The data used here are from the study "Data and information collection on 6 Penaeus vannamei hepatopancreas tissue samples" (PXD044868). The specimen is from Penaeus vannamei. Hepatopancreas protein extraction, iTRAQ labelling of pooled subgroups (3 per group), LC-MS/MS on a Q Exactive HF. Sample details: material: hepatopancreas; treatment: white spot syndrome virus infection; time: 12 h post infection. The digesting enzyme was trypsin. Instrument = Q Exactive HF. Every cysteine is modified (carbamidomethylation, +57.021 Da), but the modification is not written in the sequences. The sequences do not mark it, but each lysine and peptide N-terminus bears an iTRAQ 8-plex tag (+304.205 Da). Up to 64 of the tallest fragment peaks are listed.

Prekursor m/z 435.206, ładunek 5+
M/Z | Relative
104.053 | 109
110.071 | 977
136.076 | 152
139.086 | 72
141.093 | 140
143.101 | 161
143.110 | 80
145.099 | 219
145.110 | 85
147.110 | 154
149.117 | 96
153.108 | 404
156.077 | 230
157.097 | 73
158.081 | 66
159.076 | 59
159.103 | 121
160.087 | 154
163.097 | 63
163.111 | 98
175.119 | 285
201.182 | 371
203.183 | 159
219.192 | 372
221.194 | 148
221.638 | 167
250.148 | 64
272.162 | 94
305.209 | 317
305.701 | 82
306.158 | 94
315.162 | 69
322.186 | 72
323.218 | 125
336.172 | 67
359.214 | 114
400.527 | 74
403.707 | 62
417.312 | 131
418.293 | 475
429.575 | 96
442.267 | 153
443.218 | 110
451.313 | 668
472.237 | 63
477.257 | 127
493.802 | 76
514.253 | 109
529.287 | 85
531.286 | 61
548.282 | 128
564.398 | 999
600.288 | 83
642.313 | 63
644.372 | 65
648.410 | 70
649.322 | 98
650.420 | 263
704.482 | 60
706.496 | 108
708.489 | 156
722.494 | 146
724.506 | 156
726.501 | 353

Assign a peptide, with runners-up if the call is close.
GDHGYHLDAEMQAHMR (confidence 99%)

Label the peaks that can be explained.
104.053 is imm M, 110.071 is imm H, 136.076 is imm Y, 175.119 is y1, 305.209 is intact tag, 306.158 is y2, 336.172 is b4++, 400.527 is b8+++, 443.218 is y3, 477.257 is b2, 514.253 is y4, 600.288 is b8++, 642.313 is y5